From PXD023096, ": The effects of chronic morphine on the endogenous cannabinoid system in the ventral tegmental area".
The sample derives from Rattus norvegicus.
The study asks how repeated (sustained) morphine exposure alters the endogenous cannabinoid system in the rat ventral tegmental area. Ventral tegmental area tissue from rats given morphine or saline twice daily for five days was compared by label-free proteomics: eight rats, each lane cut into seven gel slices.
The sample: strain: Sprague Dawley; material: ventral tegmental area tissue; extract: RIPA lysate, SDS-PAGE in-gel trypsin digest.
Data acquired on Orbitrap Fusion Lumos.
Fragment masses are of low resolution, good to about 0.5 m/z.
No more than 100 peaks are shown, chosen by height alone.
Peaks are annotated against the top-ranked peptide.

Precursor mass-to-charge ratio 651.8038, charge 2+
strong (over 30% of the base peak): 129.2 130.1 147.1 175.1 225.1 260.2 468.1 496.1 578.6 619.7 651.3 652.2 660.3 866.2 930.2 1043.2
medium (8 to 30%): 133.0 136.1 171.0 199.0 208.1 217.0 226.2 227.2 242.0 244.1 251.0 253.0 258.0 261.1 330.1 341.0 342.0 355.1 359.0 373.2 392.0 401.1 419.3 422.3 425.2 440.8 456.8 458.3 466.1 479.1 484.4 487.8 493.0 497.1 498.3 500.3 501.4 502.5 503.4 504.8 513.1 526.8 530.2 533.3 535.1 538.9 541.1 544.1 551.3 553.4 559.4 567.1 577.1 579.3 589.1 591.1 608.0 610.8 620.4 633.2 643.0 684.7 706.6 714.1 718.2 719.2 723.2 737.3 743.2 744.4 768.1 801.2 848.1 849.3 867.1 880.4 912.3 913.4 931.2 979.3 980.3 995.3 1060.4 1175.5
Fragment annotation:
147.1 y1
260.2 y2
496.1 b4
660.3 y6
930.2 b8
578.6 b10 2+
1043.2 b9
468.1 a4
373.2 y3
359.0 b3
244.1 b2
912.3 b8-H2O
479.1 b4-NH3
801.2 b7
341.0 b3-H2O
714.1 b6
530.2 y9 2+
931.2 b8 iso1
497.1 b4 iso1
589.1 y5
Likeliest peptide: DQDHM(+15.99)ASELLK (prob. 99%)
Mods: oxidation on M5 | Chemical formula: C53H87N15O21S | Monoisotopic mass: 1301.5922 Da | Precursor error: +0.7 ppm | Cleavages seen: 9 of 10 | Order not fixed by the main ion series: D1-Q2